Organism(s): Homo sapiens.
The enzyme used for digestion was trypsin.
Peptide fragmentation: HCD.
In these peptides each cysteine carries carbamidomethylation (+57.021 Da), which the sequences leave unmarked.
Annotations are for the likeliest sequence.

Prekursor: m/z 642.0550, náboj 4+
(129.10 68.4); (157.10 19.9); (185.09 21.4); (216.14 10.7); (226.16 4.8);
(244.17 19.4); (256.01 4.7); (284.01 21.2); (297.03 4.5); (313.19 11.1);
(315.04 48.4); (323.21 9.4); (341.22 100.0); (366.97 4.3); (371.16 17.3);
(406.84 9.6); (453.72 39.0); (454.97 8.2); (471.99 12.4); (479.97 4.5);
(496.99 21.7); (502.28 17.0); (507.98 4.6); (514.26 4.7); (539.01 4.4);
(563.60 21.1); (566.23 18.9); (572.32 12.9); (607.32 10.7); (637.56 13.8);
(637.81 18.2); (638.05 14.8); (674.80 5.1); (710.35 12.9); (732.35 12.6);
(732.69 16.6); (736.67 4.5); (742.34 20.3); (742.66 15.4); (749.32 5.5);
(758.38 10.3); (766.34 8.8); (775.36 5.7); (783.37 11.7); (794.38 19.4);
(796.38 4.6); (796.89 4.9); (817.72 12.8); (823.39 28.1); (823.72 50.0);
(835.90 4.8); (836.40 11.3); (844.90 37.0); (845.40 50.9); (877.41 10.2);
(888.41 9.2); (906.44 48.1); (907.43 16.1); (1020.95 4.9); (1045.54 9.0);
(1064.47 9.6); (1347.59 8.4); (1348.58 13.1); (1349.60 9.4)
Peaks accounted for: 341.22 -> y3 | 129.10 -> y1-H2O | 845.40 -> y17 2+ M+1 | 823.72 -> y25 3+ M+1 | 906.44 -> y8 | 453.72 -> y8 2+ | 844.90 -> y17 2+ | 823.39 -> y25 3+ | 185.09 -> b2 | 563.60 -> y17 3+ | 742.34 -> b23 3+ | 157.10 -> a2 | 794.38 -> y24 3+ | 244.17 -> y2 | 566.23 -> internal PSDHE | 637.81 -> p-NH3 4+ | 371.16 -> b4 | 638.05 -> p-NH3 4+ M+1 | 637.56 -> p-H2O 4+ | 710.35 -> y14 2+ | 732.35 -> y22 3+ | 836.40 -> y17-NH3 2+ | 313.19 -> internal SKP | 216.14 -> internal SK | 607.32 -> y5 | 877.41 -> b9 | 323.21 -> y3-H2O | 766.34 -> b17 2+ | 1347.59 -> b15 | 775.36 -> y23 3+ | 749.32 -> b8 | 796.89 -> y16 2+ M+1 | 835.90 -> y17-H2O 2+ | 226.16 -> y2-H2O | 796.38 -> y16 2+
Peptide: PSGEGSFSKPGDGGSPSKPSDHEPPK 99%
Molecular formula: C109H165N31O41; Monoisotopic mass: 2564.1779 Da; Precursor error: +5.1 ppm; Intensity explained: 70%; Protein's organism: Homo sapiens; Precursor neutral mass: 2564.191 Da; Stretches of unproven order: G5-S8, G11-D12, G13-S15, P16-S17, P19-D21, H22-E23, P25-K26